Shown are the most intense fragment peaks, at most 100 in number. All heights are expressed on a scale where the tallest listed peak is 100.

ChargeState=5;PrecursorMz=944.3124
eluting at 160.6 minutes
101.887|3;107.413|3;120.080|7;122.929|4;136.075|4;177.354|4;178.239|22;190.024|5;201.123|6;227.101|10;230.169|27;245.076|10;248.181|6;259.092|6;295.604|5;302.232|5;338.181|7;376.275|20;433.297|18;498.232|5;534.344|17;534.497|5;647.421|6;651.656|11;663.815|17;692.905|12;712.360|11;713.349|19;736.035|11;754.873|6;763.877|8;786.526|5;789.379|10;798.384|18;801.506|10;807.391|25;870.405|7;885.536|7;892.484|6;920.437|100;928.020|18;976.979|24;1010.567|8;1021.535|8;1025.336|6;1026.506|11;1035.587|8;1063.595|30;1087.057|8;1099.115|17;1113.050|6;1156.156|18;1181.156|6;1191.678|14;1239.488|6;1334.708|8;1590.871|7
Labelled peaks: 376.28 [y1] | 433.30 [y2] | 534.34 [y3] | 647.42 [y4] | 1010.57 [y7] | 928.02 [y12++] | 1063.60 [y15++] | 1099.12 [y16++] | 1035.59 [y25+++] | 870.41 [b6] | 663.82 [b10++] | 713.35 [b11++] | 763.88 [b12++] | 807.39 [b13++] | 920.44 [b15++] | 976.98 [b16++] | 1026.51 [b17++] | 754.87 [b12-H2O++] | 798.38 [b13-H2O++] | 201.12 [internal-VT] | 227.10 [internal-PE] | 120.08 [immonium F] | 230.17 [whole tag]
Best hit: (tmt)-NDANPETHAFVTSPEIVTALAIAGTLK(tmt)FNPETDFLTGK(tmt)
Estimated confidence: 90%
Elemental formula: C205[13C]12H341N48[15N]3O65
Calculated monoisotopic mass: 4716.5259 Da
Error: -0.1 ppm
Backbone bonds with an ion: 16 of 37
Taxon: Felis catus
Precursor neutral mass: 4716.526 Da

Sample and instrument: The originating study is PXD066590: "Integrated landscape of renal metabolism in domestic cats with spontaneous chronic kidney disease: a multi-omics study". The origin of the sample is Felis catus. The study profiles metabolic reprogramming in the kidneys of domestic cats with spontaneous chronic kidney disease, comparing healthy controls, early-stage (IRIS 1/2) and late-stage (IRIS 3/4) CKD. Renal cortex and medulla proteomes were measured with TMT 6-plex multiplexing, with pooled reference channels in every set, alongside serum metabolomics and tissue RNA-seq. Proteolysis: trypsin. The instrument in this experiment was Orbitrap Fusion Lumos.